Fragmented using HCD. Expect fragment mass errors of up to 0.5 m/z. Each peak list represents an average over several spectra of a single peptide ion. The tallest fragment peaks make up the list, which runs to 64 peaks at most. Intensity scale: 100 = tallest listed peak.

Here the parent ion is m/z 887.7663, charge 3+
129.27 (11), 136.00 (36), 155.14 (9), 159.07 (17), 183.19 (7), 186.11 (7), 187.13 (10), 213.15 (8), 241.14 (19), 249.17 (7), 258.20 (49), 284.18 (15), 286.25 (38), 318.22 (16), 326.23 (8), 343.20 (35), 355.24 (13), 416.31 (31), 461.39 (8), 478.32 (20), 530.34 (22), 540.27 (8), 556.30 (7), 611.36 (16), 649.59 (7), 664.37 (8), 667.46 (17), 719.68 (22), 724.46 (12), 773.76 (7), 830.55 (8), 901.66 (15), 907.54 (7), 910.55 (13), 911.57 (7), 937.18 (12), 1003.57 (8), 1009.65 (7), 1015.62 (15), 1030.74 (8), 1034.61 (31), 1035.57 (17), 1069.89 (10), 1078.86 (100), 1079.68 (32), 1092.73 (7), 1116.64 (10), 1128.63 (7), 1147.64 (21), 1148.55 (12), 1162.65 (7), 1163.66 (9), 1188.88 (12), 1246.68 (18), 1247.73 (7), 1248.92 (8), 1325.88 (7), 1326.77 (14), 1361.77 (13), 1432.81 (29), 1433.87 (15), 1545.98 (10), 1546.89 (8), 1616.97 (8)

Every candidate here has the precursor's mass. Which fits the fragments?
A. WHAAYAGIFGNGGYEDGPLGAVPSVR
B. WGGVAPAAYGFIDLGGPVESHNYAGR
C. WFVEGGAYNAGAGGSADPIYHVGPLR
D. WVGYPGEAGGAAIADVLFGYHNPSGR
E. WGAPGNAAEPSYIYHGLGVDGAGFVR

D, i.e. WVGYPGEAGGAAIADVLFGYHNPSGR.

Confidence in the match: firm
Annotated peaks:
m/z 136.00: imm Y
m/z 258.20: a2+
m/z 286.25: b2+
m/z 326.23: b3-NH3+
m/z 343.20: b3+
m/z 416.31: y4+
m/z 478.32: a4+ or y13+++
m/z 530.34: y5+
m/z 667.46: y6+
m/z 719.68: y22+++
m/z 830.55: y7+
m/z 901.66: y18++
m/z 907.54: b19-H2O++
m/z 937.18: y19++
m/z 1034.61: y9+
m/z 1035.57: y9+ 13C
m/z 1078.86: y22++
m/z 1116.64: b12+
m/z 1147.64: y10+
m/z 1148.55: y10+ 13C
m/z 1188.88: y24++
m/z 1246.68: y11+
m/z 1247.73: y11+ 13C
m/z 1361.77: y12+
m/z 1432.81: y13+
m/z 1433.87: y13+ 13C
m/z 1545.98: y14+
m/z 1546.89: y14+ 13C
m/z 1616.97: y15+